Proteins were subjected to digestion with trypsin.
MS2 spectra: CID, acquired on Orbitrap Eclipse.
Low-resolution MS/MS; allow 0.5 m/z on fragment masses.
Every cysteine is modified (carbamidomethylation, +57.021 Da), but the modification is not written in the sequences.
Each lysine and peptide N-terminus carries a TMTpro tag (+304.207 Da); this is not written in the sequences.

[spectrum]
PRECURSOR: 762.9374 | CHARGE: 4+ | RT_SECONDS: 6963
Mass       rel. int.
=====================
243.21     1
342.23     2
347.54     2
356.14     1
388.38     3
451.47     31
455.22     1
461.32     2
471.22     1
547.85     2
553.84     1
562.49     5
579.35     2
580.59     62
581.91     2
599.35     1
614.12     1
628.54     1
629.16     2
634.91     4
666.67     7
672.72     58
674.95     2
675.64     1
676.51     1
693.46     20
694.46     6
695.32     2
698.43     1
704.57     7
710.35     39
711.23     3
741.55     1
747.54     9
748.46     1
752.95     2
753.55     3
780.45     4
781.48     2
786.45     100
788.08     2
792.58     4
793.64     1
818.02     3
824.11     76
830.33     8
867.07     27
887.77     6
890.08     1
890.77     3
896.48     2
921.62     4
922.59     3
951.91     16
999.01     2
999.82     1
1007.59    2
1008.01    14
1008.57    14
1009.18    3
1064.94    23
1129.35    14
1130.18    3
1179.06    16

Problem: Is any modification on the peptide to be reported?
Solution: Negative.

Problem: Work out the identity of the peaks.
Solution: y_1 at 451.47, y_2 at 580.59, y_3 at 693.46, y_4 at 792.58, y_5 at 921.62, b_5 at 896.48, b_10^2 at 887.77, b_11^2 at 951.91, b_12^2 at 1008.01, b_13^2 at 1064.94, b_14^2 at 1129.35, b_15^2 at 1179.06, y_2-H2O at 562.49, a_4 at 753.55, y_3 M+1 at 694.46, y_4 M+1 at 793.64, y_5 M+1 at 922.59

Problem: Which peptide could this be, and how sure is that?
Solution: LYSLDSDQKDQLIEVIEK, probability 0.99